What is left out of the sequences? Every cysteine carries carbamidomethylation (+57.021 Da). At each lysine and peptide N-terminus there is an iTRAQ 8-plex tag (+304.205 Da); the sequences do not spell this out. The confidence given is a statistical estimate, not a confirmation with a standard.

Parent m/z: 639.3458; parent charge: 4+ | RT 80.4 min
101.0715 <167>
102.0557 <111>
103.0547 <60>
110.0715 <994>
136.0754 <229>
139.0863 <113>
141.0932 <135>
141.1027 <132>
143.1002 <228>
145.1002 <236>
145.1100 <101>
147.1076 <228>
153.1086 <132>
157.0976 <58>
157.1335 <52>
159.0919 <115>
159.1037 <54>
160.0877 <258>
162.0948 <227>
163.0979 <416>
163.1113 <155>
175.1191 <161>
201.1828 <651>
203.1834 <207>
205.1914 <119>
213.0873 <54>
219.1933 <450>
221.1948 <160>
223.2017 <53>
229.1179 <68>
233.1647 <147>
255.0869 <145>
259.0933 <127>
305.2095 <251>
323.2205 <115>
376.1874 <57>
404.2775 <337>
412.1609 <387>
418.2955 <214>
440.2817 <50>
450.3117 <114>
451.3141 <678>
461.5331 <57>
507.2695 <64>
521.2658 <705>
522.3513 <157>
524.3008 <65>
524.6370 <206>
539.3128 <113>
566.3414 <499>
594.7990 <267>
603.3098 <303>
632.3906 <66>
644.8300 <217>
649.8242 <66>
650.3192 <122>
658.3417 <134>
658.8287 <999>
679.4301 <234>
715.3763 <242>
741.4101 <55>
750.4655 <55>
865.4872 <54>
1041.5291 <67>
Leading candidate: IGHENGEFQIFLDALDK - 0.99
Theoretical neutral mass: 2553.3689 Da
Error: -5.8 ppm
Bond coverage: 11 of 16
Source protein: Carbonic anhydrase 3 (CA3, P07451)
Measured neutral mass: 2553.354 Da
Annotation: 451.3141: y1; 566.3414: y2; 679.4301: y3; 750.4655: y4; 865.4872: y5; 418.2955: b1; 741.4101: b4; 1041.5291: b7; 521.2658: b7^2+; 594.7990: b8^2+; 658.8287: b9^2+; 715.3763: b10^2+; 649.8242: b9-H2O^2+; 650.3192: b9-NH3^2+; 376.1874: FLD internal; 101.0715: immonium Q; 102.0557: immonium E; 110.0715: immonium H; 305.2095: tag ion

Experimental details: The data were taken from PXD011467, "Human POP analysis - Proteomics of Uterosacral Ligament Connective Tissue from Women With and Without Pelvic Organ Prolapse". Origin (species): Homo sapiens. Recorded for this sample: material: uterosacral ligament connective tissue. enzyme=trypsin. MS/MS acquired on Q Exactive.